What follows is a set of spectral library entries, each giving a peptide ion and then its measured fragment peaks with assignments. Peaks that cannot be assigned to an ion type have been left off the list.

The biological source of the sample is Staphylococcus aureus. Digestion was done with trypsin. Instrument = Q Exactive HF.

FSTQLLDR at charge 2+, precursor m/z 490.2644
1. pico m/z 74.061, int. 8 <imm. T>
2. pico m/z 84.045, int. 10 <imm. Q-NH3>
3. pico m/z 86.097, int. 41 <imm. L/I>
4. pico m/z 101.071, int. 7 <imm. Q>
5. pico m/z 112.087, int. 7 <imm. R-NH3>
6. pico m/z 120.081, int. 100 <imm. F>
7. pico m/z 158.092, int. 8 <y(1)-NH3>
8. pico m/z 175.119, int. 48 <y(1)>
9. pico m/z 207.113, int. 16 <a(2)>
10. pico m/z 217.098, int. 4 <b(2)-H2O>
11. pico m/z 235.109, int. 6 <b(2)>
12. pico m/z 273.119, int. 8 <y(2)-NH3>
13. pico m/z 290.146, int. 6 <y(2)>
14. pico m/z 403.230, int. 10 <y(3)>
15. pico m/z 516.315, int. 16 <y(4)>
16. pico m/z 627.346, int. 5 <y(5)-NH3>
17. pico m/z 644.377, int. 5 <y(5)>
18. pico m/z 745.420, int. 10 <y(6)>
19. pico m/z 832.451, int. 6 <y(7)>
Confidence: very high